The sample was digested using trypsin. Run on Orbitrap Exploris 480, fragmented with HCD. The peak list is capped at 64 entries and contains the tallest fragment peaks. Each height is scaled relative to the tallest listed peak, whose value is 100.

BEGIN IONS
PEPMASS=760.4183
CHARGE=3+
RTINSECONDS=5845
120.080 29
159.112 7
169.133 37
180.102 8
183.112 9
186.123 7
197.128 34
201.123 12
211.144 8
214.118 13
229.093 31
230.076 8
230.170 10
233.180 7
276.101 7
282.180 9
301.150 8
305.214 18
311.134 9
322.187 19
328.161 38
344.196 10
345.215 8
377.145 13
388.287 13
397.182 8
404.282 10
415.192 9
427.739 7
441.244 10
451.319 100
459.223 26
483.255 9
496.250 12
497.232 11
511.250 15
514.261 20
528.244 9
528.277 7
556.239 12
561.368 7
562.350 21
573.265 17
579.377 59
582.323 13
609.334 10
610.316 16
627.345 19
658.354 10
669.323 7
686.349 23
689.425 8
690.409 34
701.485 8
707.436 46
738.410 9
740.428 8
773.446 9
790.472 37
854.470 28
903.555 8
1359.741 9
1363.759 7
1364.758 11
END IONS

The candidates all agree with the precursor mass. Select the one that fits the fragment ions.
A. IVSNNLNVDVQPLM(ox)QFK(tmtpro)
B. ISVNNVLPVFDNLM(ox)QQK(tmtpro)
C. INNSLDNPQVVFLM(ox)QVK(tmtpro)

B; ISVNNVLPVFDNLM(ox)QQK(tmtpro).

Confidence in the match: confident
Ions assigned:
  451.319 y1 +K(tmtpro)
  579.377 y2 +Q
  707.436 y3 +Q
  854.470 y4 +M(ox)
  427.739 y4^2
  201.123 b2 +IS
  528.277 b5 +VNN
  627.345 b6 +V
  740.428 b7 +L
  561.368 y2-H2O
  562.350 y2-NH3
  689.425 y3-H2O
  690.409 y3-NH3
  790.472 y4-CH4SO
  903.555 y5-CH4SO
  183.112 b2-H2O
  282.180 b3-H2O
  511.250 b5-NH3
  609.334 b6-H2O
  610.316 b6-NH3
  169.133 internal PV-CO
  186.123 internal VN-CO
  197.128 internal PV
  211.144 internal LP
  214.118 internal VN
  229.093 internal NN
  230.076 internal DN
  276.101 internal M(ox)Q
  301.150 internal SVN
  328.161 internal VNN
  344.196 internal PVF
  377.145 internal FDN
  415.192 internal SVNN
  441.244 internal NNVL
  459.223 internal PVFD
  573.265 internal PVFDN
  686.349 internal PVFDNL
  120.080 immonium F
  305.214 intact tag